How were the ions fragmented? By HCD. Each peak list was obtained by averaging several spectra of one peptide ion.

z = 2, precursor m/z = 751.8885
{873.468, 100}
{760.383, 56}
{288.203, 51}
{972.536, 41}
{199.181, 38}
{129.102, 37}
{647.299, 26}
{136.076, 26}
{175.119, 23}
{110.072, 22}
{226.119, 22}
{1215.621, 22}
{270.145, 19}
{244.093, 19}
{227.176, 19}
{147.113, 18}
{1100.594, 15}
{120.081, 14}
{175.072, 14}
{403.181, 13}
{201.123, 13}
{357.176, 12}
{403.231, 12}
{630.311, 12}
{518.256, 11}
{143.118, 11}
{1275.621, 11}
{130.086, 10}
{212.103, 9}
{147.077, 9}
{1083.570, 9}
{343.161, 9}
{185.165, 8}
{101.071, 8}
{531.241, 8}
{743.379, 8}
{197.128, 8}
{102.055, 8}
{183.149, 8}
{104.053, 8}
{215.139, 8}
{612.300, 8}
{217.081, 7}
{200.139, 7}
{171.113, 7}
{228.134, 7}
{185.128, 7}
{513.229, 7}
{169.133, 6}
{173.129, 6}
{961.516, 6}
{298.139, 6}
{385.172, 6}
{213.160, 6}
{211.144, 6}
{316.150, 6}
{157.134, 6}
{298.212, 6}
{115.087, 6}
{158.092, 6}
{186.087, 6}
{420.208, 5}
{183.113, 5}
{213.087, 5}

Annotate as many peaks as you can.
873.468 [y7] | 760.383 [y6] | 288.203 [y2] | 972.536 [y8] | 199.181 [internal-II-CO] | 647.299 [y5] | 175.119 [y1] | 270.145 [b3-H2O] | 244.093 [internal-DQ] | 227.176 [internal-II] | 1100.594 [y9] | 175.072 [b2] | 403.181 [b4] | 201.123 [internal-SL] | 357.176 [internal-LDQ] | 403.231 [y3] | 630.311 [b6] | 518.256 [y4] | 147.077 [a2] | 1083.570 [y9-NH3] | 343.161 [internal-DQV] | 185.165 [internal-VI-CO] | 101.071 [immonium Q] | 531.241 [b5] | 102.055 [immonium E] | 612.300 [b6-H2O] | 200.139 [internal-QV-CO] | 228.134 [internal-QV] | 513.229 [b5-H2O] | 173.129 [internal-SL-CO] | 298.139 [internal-SLD-H2O] | 385.172 [b4-H2O] | 213.160 [internal-VI] | 316.150 [internal-SLD] | 158.092 [y1-NH3] | 183.113 [internal-SL-H2O]

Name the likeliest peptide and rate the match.
SSLDQVIIEDDLR, 0.99